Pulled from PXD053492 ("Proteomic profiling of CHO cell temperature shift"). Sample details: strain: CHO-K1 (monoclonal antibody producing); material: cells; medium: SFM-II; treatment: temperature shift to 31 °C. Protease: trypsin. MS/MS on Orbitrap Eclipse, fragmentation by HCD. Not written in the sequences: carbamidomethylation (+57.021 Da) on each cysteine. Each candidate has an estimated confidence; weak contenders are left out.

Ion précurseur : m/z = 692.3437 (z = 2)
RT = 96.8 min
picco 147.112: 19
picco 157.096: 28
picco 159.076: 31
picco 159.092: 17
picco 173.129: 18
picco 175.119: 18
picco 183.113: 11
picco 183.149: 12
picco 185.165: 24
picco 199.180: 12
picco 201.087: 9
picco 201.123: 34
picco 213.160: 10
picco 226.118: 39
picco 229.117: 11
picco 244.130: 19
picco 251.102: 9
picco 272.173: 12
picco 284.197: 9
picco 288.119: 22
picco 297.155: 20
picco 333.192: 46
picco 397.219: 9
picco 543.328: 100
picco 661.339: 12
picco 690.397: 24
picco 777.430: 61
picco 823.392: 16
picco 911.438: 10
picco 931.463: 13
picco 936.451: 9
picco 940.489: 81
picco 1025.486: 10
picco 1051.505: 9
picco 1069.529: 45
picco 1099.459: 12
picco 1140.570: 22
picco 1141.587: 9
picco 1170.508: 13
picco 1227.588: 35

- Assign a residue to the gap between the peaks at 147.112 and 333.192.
  The two peaks differ by 186.080; this matches tryptophan (W), residue mass 186.079.

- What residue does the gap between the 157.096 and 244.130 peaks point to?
  A residue mass of 87.032, that of serine (S), matches the observed gap of 87.034.

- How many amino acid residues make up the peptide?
  The peptide is 12 residues long.

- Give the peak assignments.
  [(147.112, "y1"), (157.096, "b2"), (159.076, "internal-SA"), (159.092, "immonium W"), (201.087, "internal-AE"), (226.118, "b3-H2O"), (244.130, "b3"), (251.102, "internal-YS"), (288.119, "internal-SAE"), (297.155, "b4-H2O"), (333.192, "y2"), (543.328, "y4"), (690.397, "y5"), (777.430, "y6"), (940.489, "y7"), (1051.505, "b10"), (1069.529, "y8"), (1140.570, "y9"), (1227.588, "y10")]

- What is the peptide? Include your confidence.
  1) GVSAEYSFPIWK	90%

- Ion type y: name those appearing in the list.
  y1, y2, y4, y5, y6, y7, y8, y9 and y10.